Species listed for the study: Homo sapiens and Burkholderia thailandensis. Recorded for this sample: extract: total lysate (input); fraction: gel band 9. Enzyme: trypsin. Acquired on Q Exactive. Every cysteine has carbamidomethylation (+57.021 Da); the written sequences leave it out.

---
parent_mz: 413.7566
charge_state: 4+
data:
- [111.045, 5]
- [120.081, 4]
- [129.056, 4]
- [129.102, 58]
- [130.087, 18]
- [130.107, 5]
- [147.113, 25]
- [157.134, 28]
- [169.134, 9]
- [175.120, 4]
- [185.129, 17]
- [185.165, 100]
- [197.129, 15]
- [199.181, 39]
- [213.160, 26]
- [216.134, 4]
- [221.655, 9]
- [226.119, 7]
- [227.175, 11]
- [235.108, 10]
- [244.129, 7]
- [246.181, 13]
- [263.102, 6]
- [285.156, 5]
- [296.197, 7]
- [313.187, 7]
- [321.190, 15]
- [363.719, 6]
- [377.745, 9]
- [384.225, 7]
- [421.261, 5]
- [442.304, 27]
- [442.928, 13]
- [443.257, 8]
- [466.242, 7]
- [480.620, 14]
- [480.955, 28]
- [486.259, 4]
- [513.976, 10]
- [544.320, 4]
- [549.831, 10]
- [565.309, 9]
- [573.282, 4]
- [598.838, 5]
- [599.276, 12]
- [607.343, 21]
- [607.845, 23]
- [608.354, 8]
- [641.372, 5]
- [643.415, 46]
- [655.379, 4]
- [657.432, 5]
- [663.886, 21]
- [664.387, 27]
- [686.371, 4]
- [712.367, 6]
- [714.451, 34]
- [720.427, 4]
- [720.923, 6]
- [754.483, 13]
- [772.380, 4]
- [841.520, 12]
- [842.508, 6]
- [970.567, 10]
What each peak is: 185.17 [a2], 129.10 [y1-18], 199.18 [int LL-28], 442.30 [y4], 664.39 [y12^2 M+1], 213.16 [b2], 147.11 [y1], 607.85 [y11^2 M+1], 663.89 [y12^2], 607.34 [y11^2], 130.09 [y1-17], 197.13 [int PV], 480.62 [y13^3], 442.93 [y12^3], 754.48 [y7], 246.18 [y2], 841.52 [y8], 227.18 [int LL], 549.83 [y10^2], 970.57 [y9], 169.13 [int PV-28], 221.66 [y4^2], 377.75 [y7^2], 296.20 [int PVV], 244.13 [int DK], 313.19 [int PSK], 720.92 [y13^2 M+1], 421.26 [y8^2], 657.43 [y6], 130.11 [y1-18 M+1], 655.38 [y12-17^2], 486.26 [int LDKE], 720.43 [y13^2], 216.13 [int SK]
Peptide candidates:
  LVLLDKESPSKPVVK, 0.99
Monoisotopic mass: 1650.9920 Da
Precursor error: +3.2 ppm
Explained intensity: 65%
Cleavages seen: 11 of 14
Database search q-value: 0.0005
Protein match: DNA-directed RNA polymerase subunit beta (rpoB, Q2SU19)
Location: 106-120
Taxon: Burkholderia thailandensis
Observed mass: 1650.997 Da